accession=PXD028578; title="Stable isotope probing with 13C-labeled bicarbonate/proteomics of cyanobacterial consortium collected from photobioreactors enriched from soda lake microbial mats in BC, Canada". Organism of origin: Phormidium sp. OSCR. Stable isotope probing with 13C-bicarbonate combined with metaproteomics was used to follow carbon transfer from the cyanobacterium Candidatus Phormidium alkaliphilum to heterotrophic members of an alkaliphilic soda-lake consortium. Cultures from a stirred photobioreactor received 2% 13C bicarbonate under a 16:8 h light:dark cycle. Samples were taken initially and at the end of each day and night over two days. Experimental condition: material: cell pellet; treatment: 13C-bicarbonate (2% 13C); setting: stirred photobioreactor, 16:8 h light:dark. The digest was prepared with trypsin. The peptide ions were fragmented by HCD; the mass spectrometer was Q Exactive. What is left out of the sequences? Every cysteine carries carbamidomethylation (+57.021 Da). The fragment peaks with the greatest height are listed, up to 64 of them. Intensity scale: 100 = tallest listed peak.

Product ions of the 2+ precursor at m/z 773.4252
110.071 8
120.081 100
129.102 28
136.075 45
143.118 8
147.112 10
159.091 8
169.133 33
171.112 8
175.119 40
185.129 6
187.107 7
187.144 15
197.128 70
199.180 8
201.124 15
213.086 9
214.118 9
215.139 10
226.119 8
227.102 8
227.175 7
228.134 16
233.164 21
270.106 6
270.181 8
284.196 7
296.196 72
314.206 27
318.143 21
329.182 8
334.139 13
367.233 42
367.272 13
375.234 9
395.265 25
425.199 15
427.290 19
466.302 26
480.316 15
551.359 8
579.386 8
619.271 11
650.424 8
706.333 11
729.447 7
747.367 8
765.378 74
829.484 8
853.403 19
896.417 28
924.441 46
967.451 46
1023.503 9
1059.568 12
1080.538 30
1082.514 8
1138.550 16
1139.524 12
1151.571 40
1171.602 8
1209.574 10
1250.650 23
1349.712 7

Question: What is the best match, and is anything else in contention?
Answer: VPVVAIAMPGSVYDK [90%]

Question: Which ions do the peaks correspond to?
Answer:
- 765.38: y7
- 296.20: b3
- 197.13: b2
- 967.45: y9
- 136.08: Imm-Y
- 367.23: internal-PVVA
- 1151.57: y11
- 169.13: a2
- 1080.54: y10
- 129.10: y1-H2O
- 896.42: y8
- 466.30: b5
- 395.27: b4
- 1250.65: y12
- 480.32: internal-PVVAI
- 425.20: y3
- 367.27: a4
- 619.27: internal-PGSVYD
- 147.11: y1
- 579.39: b6
- 551.36: internal-PVVAIA
- 650.42: b7
- 171.11: internal-VA
- 747.37: y7-H2O
- 143.12: internal-VA-CO
- 270.18: internal-VVA
- 1349.71: y13
- 187.11: internal-SV
- 284.20: internal-VAI
- 185.13: internal-AI

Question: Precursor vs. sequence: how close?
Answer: The calculated value is m/z 773.4209, and the resulting error is +5.6 ppm.

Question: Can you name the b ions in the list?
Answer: b2, b3, b4, b5, b6 and b7.

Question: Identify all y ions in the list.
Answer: y1, y3, y7, y8, y9, y10, y11, y12 and y13.